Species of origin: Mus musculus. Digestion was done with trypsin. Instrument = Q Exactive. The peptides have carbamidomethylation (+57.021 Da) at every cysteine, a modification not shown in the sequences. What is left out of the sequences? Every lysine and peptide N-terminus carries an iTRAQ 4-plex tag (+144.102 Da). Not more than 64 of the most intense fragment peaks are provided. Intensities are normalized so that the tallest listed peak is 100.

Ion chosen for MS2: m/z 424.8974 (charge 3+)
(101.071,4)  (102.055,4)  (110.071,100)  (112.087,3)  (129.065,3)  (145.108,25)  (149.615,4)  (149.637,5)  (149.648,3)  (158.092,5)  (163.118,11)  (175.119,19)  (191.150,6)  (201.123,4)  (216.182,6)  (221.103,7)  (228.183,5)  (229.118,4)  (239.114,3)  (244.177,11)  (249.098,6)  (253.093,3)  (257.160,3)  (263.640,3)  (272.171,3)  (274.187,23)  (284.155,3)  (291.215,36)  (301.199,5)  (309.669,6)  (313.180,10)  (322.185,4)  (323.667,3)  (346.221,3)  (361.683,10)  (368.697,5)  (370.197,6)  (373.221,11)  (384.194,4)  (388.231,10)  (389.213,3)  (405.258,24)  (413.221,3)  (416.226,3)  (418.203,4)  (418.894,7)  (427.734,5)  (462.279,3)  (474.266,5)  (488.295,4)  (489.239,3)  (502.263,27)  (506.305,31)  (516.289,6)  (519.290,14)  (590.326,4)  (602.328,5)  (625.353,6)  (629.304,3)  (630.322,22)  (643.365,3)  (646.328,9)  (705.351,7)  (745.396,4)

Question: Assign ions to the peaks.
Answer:
* 291.215 = y(1)+ +K
* 405.258 = y(2)+ +N
* 506.305 = y(3)+ +T
* 643.365 = y(4)+ +H
* 322.185 = y(4)++
* 244.177 = b(1)+ +V
* 373.221 = b(2)+ +E
* 502.263 = b(3)+ +E
* 630.322 = b(4)+ +Q
* 384.194 = b(5)++ +H
* 274.187 = y(1)-NH3+
* 388.231 = y(2)-NH3+
* 488.295 = y(3)-H2O+
* 625.353 = y(4)-H2O+
* 313.180 = y(4)-H2O++
* 216.182 = a(1)+
* 474.266 = a(3)+
* 602.328 = a(4)+
* 418.894 = precursor-H2O+++
* 221.103 = int(HT-H2O)
* 239.114 = int(HT)
* 101.071 = Imm-Q
* 102.055 = Imm-E
* 110.071 = Imm-H
* 145.108 = intact tag

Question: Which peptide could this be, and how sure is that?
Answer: VEEQHTNK
Conf.: 99%